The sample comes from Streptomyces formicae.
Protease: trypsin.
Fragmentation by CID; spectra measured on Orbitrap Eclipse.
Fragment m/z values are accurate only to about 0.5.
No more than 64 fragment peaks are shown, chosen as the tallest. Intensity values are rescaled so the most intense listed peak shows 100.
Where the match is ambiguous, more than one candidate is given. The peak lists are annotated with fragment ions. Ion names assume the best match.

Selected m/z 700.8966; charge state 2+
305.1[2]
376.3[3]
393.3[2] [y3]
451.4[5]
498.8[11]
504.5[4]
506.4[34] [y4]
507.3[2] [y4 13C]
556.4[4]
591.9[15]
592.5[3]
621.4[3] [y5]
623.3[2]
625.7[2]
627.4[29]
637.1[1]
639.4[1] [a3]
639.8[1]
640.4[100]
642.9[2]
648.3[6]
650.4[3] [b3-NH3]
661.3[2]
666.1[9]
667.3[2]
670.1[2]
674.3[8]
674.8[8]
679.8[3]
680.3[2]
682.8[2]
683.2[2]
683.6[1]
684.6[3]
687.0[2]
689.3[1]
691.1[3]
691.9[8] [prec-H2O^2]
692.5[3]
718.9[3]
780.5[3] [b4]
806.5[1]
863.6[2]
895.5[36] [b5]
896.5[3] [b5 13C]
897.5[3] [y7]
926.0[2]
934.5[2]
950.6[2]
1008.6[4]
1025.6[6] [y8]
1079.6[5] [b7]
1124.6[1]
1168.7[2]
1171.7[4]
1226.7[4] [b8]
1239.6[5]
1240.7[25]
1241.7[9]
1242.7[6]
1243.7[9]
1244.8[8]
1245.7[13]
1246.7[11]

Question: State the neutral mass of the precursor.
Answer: (m/z − 1.00728) × 2 = 1399.779 Da.

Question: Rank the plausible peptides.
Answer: (+304.21)-AQYLDIAFR, 0.99

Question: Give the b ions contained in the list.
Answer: b4, b5, b7 and b8.

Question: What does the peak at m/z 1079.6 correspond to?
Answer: The peak at m/z 1079.6 is assigned to b7, which represents the first 7 residues (AQYLDIA), charge 1+.

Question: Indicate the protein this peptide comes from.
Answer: MutT/NUDIX family protein (KY5_0708, A0A291Q2L6), residues 97 to 105.